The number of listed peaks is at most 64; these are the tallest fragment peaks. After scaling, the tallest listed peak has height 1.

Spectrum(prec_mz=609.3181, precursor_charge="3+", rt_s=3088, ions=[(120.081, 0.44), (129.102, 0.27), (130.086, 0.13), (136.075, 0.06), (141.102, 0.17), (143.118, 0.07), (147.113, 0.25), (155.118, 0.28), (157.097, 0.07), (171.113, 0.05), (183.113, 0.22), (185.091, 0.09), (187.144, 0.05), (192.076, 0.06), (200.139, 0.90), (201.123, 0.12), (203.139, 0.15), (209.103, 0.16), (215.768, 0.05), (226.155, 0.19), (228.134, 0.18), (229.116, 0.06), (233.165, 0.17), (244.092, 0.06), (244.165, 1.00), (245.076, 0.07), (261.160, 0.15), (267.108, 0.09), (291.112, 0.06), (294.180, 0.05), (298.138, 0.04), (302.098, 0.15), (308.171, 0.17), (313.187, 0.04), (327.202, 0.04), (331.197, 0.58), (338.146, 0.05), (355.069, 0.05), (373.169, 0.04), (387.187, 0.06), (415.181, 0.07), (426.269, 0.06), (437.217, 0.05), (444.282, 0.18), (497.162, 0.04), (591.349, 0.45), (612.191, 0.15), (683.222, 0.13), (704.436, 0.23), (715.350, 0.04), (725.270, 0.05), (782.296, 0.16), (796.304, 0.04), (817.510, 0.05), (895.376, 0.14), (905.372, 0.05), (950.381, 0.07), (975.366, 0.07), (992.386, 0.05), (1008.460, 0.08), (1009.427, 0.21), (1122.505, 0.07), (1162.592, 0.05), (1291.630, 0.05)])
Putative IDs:
#1 NIVAHEDDDLLFLSPK (very strong, 99%)
Mods: none | Chemical formula: C82H128N20O27 | Calculated mass: 1824.9258 Da | Precursor mass error: +3.7 ppm | Explained intensity: 75% | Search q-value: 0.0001 | Source protein: N-acetylglucosaminylphosphatidylinositol deacetylase (AFUA_8G00630, Q4WB08) | Position in protein: 22-37 | Observed mass: 1824.932 Da | Peptide ends: one end was not made by the enzyme | Order not shown by the fragments: N1-I2, A4-H5
Identified fragments:
ion	m/z
Imm-F	120.081
y1-H2O	129.102
y1-NH3	130.086
int VA-CO	143.118
y1	147.113
y3-H2O++	157.097
int VA	171.113
int LS-H2O	183.113
int SP	185.091
a2	200.139
int LS	201.123
int AH	209.103
y2-H2O	226.155
b2	228.134
int DL	229.116
int LF-CO	233.165
y2	244.165
int ED	245.076
int LF	261.160
int HE	267.108
int VAH	308.171
y3-H2O	313.187
b3	327.202
y3	331.197
int AHE	338.146
y4-H2O	426.269
int VAHE	437.217
y4	444.282
int HEDD	497.162
y5	591.349
y6	704.436
y7	817.510
b9-NH3	992.386
b9	1009.427
b10	1122.505
y10	1162.592
y11	1291.630

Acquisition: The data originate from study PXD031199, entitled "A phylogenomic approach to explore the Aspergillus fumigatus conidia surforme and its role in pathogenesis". The digesting enzyme was trypsin. Data acquired on Q Exactive HF.